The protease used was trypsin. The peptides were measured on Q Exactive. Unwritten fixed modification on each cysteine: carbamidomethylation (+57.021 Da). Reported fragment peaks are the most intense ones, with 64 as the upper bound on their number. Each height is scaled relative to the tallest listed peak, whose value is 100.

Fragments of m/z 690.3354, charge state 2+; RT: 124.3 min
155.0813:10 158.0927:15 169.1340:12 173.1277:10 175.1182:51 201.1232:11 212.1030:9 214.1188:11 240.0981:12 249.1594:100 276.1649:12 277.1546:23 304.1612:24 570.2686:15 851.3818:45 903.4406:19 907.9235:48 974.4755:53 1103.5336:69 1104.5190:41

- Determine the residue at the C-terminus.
  Arginine (R).

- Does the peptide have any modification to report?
  Negative.

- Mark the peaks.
  m/z 175.12: y1 +R
m/z 570.27: y4 +TYM
m/z 903.44: y7 +GYI
m/z 974.48: y8 +A
m/z 1103.53: y9 +E
m/z 277.15: b2 +LY
m/z 158.09: y1-NH3
m/z 249.16: a2

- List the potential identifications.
  LYEAGYITYMR - 0.99

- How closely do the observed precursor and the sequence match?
  Against the calculated m/z of 690.3368, the error is -2.1 ppm.

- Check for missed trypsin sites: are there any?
  None were missed.

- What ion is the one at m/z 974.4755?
  The ion at m/z 974.4755 is y8, corresponding to the last 8 residues (AGYITYMR), charge 1+.